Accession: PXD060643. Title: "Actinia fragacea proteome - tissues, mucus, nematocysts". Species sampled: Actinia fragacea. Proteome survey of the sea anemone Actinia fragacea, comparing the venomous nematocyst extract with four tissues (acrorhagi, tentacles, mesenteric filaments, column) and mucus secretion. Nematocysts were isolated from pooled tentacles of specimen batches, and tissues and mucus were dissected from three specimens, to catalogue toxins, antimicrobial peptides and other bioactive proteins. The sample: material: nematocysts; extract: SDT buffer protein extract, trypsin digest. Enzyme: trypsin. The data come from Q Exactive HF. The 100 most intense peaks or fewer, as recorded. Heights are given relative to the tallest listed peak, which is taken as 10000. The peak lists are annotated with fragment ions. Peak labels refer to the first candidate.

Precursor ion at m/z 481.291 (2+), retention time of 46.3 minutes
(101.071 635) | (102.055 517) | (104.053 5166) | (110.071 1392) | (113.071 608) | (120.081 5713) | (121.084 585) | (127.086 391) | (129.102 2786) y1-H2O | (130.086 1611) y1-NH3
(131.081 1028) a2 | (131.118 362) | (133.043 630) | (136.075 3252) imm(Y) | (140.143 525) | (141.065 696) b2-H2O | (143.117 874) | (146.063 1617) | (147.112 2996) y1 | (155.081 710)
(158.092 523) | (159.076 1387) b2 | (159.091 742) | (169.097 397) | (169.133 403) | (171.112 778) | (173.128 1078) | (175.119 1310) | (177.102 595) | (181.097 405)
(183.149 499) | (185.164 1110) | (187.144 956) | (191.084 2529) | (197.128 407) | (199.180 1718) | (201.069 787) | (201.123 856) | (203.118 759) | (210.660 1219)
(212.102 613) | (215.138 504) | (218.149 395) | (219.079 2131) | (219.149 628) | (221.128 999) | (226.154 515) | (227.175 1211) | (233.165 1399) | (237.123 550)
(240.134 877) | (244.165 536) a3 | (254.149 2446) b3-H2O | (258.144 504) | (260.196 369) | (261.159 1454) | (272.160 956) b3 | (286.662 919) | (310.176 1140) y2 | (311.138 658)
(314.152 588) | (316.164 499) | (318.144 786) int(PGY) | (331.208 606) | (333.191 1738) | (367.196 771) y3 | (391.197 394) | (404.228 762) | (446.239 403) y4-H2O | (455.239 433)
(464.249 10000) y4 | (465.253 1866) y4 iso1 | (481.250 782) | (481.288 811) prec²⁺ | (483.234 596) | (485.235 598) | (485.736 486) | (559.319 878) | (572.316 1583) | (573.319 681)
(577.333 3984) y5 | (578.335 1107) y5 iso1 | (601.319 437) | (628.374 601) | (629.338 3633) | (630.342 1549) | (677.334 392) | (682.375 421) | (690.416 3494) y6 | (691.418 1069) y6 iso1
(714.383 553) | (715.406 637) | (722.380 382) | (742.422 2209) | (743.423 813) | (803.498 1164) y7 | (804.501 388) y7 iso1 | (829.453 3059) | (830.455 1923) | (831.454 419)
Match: GTILLPGYK - 0.99
Chemical formula: C46H76N10O12 | Theoretical neutral mass: 960.5644 Da | Matched intensity: 36% | Observed mass: 960.567 Da | Residues the ladder does not order: G1-T2